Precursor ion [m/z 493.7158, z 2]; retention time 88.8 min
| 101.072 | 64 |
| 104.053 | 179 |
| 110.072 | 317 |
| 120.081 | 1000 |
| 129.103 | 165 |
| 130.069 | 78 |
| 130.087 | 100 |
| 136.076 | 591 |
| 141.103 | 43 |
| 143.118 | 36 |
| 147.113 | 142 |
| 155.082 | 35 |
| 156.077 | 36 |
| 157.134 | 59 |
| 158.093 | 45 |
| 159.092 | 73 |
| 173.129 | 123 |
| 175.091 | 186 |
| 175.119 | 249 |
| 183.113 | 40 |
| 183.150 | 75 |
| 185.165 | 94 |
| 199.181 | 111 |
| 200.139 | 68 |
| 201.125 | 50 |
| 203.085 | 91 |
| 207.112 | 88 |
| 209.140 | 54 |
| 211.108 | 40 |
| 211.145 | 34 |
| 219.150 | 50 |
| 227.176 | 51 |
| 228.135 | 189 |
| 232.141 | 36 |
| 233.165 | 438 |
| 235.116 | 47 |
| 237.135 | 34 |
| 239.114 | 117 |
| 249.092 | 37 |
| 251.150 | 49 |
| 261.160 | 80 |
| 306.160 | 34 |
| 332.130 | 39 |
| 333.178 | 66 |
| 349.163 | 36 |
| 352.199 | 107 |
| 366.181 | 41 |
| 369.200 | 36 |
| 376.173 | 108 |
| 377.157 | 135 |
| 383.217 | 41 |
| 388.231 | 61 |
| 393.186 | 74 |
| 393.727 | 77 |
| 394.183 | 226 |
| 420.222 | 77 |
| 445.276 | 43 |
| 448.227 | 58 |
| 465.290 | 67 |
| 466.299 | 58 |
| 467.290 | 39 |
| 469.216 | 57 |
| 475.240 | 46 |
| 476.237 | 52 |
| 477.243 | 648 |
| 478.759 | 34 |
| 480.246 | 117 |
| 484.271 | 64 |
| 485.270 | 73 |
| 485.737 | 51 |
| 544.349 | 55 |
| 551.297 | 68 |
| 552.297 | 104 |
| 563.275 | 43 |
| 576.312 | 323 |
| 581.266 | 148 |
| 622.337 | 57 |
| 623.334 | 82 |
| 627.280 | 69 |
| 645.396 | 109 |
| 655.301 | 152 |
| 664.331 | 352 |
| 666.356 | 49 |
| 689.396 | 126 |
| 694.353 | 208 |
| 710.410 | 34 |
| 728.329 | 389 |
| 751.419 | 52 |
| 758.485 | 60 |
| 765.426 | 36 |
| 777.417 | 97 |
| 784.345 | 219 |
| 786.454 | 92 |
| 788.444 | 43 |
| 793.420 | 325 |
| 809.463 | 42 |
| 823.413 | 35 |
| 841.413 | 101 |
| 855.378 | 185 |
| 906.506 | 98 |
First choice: MAEWYMR
Conf.: 90%
Mods: none | Chemical formula: C44H63N11O11S2 | Monoisotopic mass: 985.4150 Da | Error: +2.1 ppm | Intensity explained: 17% | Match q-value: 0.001 | Peptide ends: one end was not made by the enzyme | Order taken from the database: W4-Y5
Ion assignments: [(104.05, "imm M"), (136.08, "imm Y"), (158.09, "y1-NH3"), (159.09, "imm W"), (175.09, "a2"), (175.12, "y1"), (203.09, "b2"), (306.16, "y2"), (332.13, "b3"), (655.30, "y4"), (784.35, "y5"), (855.38, "y6")]

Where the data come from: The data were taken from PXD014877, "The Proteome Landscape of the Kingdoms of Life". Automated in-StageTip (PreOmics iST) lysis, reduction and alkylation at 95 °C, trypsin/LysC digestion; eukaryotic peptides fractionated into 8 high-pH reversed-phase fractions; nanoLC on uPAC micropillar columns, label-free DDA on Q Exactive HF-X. The sample: organism: Gallus gallus; fraction: high-pH fraction 7. The enzyme used for digestion was trypsin. The fragmentation method was HCD.